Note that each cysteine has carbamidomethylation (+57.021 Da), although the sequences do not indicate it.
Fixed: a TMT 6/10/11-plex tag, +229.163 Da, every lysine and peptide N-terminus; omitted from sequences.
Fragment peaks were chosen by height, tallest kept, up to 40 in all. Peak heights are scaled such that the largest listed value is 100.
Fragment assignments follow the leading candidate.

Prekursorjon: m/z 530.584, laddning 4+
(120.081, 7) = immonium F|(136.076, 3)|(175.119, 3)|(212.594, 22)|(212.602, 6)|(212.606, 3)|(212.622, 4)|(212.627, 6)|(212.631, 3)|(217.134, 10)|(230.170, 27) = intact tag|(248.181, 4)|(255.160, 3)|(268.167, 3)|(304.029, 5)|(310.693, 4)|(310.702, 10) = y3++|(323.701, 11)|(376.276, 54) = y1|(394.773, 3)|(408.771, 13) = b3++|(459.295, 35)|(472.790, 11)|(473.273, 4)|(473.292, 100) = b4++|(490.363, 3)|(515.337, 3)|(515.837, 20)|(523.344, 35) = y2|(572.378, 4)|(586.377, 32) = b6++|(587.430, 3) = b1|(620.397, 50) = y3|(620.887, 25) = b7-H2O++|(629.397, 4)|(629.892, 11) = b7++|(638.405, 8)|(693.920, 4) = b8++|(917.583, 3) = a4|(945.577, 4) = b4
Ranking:
1) KTQEILSQLPFK	near certain, 99%
Formula: C90[13C]12H170N19[15N]3O25
Matched intensity: 67%
Bond coverage: 9 of 11
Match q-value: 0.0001
Protein: Glutaredoxin-1 (Glrx, Q9QUH0)
Residues: 28-39
Species: Mus musculus
Residues whose order the peaks leave open: T2-Q3

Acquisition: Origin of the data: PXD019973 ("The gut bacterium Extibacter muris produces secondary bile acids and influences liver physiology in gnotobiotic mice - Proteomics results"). Material from Mus musculus was analysed. Sample conditions: material: liver. Digestion protease: trypsin. Acquired on Q Exactive HF.